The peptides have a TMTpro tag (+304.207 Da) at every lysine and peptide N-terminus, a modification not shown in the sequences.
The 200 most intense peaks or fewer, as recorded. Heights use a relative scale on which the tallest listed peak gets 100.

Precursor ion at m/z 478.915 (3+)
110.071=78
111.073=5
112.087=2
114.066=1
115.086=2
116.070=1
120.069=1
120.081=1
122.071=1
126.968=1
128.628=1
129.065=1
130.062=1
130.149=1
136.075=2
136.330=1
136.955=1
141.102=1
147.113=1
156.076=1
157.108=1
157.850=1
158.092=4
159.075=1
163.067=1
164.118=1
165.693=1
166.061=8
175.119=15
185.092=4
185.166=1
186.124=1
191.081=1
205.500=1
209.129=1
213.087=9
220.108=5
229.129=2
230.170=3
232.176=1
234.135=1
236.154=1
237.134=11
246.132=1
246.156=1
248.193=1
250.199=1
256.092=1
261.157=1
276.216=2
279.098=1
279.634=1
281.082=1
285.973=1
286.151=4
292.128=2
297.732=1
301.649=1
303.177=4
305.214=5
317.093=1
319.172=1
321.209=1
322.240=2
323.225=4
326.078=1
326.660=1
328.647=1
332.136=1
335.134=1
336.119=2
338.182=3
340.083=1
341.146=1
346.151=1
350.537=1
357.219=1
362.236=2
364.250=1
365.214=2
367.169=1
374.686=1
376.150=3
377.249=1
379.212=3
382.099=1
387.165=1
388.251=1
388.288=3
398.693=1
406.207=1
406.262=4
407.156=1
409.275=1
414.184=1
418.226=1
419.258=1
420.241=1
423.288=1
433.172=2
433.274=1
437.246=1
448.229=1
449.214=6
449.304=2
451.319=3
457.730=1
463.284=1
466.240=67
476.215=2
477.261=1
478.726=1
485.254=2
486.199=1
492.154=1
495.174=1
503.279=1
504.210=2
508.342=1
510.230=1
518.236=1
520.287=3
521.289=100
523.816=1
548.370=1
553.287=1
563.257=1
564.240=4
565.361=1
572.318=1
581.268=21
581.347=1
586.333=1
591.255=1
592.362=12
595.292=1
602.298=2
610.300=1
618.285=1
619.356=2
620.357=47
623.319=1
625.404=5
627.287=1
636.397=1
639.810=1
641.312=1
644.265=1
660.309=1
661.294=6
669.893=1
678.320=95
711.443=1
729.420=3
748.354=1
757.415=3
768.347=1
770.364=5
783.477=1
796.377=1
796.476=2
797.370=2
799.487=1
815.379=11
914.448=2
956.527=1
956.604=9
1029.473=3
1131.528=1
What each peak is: 110.071 [Imm-H]; 111.073 [Imm-H M+1]; 112.087 [Imm-R-NH3]; 129.065 [internal-GA]; 136.075 [Imm-Y]; 157.108 [y1-H2O]; 158.092 [y1-NH3]; 175.119 [y1]; 185.092 [internal-PD-CO]; 213.087 [internal-PD]; 229.129 [y2-NH3]; 237.134 [internal-VH]; 246.156 [y2]; 279.098 [internal-DY]; 286.151 [y3-NH3]; 292.128 [internal-YGA]; 303.177 [y3]; 305.214 [tag ion]; 336.119 [internal-DYG]; 376.150 [internal-PDY]; 379.212 [b4 2+]; 406.262 [b1]; 407.156 [internal-DYGA]; 433.172 [internal-PDYG]; 448.229 [y4-H2O]; 449.214 [y4-NH3]; 457.730 [y8 2+]; 466.240 [y4]; 485.254 [b6 2+]; 503.279 [b2-H2O]; 504.210 [internal-PDYGA]; 521.289 [b2]; 563.257 [y5-H2O]; 564.240 [y5-NH3]; 581.268 [y5]; 592.362 [a3]; 595.292 [b8 2+]; 620.357 [b3]; 660.309 [y6-H2O]; 661.294 [y6-NH3]; 678.320 [y6]; 729.420 [a4]; 757.415 [b4]; 797.370 [y7-H2O]; 815.379 [y7]; 914.448 [y8]; 1029.473 [y9]
Peptide matches:
1) TDVHPDYGAR | 99%
Monoisotopic mass: 1433.7224 Da
Explained intensity: 79%
Backbone bonds with an ion: 9 of 9
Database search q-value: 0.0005
Source protein: Catalase (Cat, P24270)
Species: Mus musculus

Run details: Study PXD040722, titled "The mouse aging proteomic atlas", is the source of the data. Species sampled: Mus musculus. The sample: strain: C57BL/6J; genotype: wild type; mixed in run: ages 6, 15, 24 and 30 months. Protease used: trypsin. Tandem mass spectra were obtained on Orbitrap Fusion Lumos.